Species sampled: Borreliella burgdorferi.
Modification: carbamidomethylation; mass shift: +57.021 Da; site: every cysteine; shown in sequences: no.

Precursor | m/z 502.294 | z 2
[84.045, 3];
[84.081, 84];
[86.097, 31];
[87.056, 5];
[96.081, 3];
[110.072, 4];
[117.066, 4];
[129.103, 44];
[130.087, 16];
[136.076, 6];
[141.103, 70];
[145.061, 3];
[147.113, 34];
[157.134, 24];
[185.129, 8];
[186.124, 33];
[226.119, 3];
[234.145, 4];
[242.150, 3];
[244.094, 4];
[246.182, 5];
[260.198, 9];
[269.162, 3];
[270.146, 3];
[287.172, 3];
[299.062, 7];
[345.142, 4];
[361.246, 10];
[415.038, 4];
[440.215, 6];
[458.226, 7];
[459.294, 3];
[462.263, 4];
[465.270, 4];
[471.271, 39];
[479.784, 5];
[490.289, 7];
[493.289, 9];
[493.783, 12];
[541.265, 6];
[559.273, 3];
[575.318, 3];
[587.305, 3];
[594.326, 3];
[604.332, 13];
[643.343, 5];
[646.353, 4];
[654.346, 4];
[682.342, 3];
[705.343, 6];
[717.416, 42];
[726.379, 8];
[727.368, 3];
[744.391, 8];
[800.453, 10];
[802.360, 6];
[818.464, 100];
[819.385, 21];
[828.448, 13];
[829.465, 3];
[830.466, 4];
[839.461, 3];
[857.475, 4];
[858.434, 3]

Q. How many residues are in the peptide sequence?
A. Peptide length = 9 residues.

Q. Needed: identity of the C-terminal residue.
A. Lysine, i.e. K.

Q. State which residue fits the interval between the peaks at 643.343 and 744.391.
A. The two peaks differ by 101.048; this matches threonine (T), residue mass 101.048.

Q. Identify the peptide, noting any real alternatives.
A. KGVN(deam)N(deam)KTIK 0.98

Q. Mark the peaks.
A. 147.113 is y1 | 260.198 is y2 | 361.246 is y3 | 818.464 is y7 | 186.124 is b2 | 643.343 is b6 | 744.391 is b7 | 857.475 is b8 | 129.103 is y1-18 | 130.087 is y1-17 | 800.453 is y7-18 | 726.379 is b7-18 | 727.368 is b7-17 | 839.461 is b8-18 | 493.289 is precursor-18^2+ | 493.783 is precursor-17^2+ | 458.226 is int VN(deam)N(deam)K | 84.081 is immonium K-17 | 86.097 is immonium L/I